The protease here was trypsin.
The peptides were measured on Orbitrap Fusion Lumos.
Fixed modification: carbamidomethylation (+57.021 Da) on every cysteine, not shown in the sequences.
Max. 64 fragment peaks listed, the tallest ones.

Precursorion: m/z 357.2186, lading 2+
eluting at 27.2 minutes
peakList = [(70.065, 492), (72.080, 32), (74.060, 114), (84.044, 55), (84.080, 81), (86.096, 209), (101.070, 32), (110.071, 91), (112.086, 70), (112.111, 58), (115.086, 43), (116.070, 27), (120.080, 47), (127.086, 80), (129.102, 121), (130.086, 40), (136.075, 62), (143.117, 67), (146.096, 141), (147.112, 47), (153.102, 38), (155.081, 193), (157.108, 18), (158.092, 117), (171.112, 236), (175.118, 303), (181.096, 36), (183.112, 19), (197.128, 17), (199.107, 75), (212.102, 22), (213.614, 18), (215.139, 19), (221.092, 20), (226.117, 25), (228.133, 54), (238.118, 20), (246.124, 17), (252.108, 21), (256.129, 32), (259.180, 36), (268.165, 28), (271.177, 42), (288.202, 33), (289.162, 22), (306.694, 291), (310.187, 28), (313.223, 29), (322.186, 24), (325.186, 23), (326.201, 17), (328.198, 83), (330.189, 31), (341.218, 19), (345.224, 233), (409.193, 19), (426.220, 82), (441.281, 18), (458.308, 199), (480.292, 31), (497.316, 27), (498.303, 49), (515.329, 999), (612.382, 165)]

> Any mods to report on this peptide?
Nope.

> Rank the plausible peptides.
  TPGLGLR 99%

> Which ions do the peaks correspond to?
y1 175.118 | y2 288.202 | y3 345.224 | y4 458.308 | y5 515.329 | y6 612.382 | y6++ 306.694 | b2 199.107 | b3 256.129 | y1-H2O 157.108 | y1-NH3 158.092 | y2-NH3 271.177 | y3-NH3 328.198 | y4-NH3 441.281 | y5-NH3 498.303 | b2-H2O 181.096 | b3-H2O 238.118 | a1 74.060 | a2 171.112 | a3 228.133 | int PG-CO 127.086 | int PG 155.081 | int PGL 268.165 | int PGLG 325.186 | int GLGL 341.218 | immonium P 70.065 | immonium L/I 86.096 | immonium R-NH3 112.086

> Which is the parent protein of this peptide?
Major outer membrane protein OmpA (PI172_0587, A0AAD1F6L6), residues 90 to 96 (shared; other genes: 12).

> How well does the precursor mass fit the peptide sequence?
The expected m/z is 357.2189, making the error -0.7 ppm.

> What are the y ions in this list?
y1, y2, y3, y4, y5 and y6.